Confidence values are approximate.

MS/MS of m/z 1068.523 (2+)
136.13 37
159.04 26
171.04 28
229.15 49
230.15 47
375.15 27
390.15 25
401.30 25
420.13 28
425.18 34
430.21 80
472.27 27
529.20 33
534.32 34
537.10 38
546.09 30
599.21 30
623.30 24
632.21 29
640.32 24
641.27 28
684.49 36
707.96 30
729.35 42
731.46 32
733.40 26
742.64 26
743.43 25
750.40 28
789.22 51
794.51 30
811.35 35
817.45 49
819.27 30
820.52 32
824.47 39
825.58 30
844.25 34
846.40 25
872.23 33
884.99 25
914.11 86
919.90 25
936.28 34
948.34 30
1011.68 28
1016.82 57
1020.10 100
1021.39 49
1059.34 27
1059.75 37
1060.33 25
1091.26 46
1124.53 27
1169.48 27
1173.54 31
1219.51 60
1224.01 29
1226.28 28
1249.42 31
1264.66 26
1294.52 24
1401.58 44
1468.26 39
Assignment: IDAYSWNNIELNEQLSAR
Assignment confidence: 60%
Neutral mass: 2135.031 Da
Fragment annotation:
ion	m/z
y7	817.45
b2	229.15
immonium Y	136.13
immonium W	159.04

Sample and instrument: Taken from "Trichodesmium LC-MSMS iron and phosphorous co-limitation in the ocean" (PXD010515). Sample source (organism): Trichodesmium erythraeum IMS101. Experimental condition: strain: IMS101. Proteolysis was carried out with trypsin. The data come from Orbitrap Fusion. Fragment masses are of low resolution, good to about 0.5 m/z.